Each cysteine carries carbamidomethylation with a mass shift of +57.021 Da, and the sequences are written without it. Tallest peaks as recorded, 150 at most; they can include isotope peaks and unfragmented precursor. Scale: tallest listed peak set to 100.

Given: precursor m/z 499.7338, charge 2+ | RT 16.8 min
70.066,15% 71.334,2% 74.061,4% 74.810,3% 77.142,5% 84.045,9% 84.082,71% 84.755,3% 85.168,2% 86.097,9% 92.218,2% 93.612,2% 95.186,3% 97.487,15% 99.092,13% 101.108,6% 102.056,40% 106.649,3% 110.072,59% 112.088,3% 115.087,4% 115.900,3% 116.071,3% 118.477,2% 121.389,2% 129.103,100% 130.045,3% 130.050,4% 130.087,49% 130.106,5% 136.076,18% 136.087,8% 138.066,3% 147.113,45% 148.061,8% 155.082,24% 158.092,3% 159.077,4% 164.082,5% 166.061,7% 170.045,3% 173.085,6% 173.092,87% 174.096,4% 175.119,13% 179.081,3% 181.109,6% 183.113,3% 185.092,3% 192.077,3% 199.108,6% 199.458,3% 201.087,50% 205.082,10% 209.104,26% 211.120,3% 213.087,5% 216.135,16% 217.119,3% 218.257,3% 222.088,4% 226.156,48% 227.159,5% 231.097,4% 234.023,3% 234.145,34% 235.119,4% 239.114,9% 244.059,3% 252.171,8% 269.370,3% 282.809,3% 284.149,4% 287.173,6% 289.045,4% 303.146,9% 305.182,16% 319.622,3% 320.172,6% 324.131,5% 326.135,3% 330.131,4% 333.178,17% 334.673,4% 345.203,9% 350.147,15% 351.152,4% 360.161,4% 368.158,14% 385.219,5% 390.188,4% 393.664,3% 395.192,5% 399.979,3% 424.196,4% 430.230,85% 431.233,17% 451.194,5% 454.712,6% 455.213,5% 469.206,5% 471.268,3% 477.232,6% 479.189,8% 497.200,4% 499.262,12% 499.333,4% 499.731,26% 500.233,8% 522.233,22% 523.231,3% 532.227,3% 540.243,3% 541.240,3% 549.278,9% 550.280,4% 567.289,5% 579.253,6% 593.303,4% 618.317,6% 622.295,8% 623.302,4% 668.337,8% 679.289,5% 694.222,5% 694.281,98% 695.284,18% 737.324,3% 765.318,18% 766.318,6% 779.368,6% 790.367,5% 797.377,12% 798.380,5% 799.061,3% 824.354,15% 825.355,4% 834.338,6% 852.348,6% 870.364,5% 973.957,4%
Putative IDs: {"YRSDGDASK": 0.99}
Modified residues: none | Elemental formula: C40H63N13O17 | Monoisotopic mass: 997.4465 Da | Measured neutral mass: 997.453 Da | Residues the ladder does not order: Y1-R2, S3-D4
Annotation:
- y1, 147.113
- y2, 234.145
- y3, 305.182
- y5, 477.232
- y7, 679.289
- b2, 320.172
- b4, 522.233
- b5, 579.253
- b6, 694.281
- b7, 765.318
- b8, 852.348
- y1-H2O, 129.103
- y1-NH3, 130.087
- y2-H2O, 216.135
- y2-NH3, 217.119
- y3-H2O, 287.173
- b2-NH3, 303.146
- b8-H2O, 834.338
- a7, 737.324
- a8, 824.354
- p++, 499.731
- imm K-NH3, 84.082
- imm K, 101.108
- imm R-NH3, 112.088
- imm Y, 136.076
- p++ isotope, 500.233
- b6 isotope, 695.284
- b7 isotope, 766.318
- a8 isotope, 825.355

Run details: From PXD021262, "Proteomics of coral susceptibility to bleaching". Sample conditions: organism: Montipora capitata; material: coral tissue and skeletal matrix. The peptides come from proteins digested with trypsin. Fragmentation by HCD; spectra measured on Q Exactive.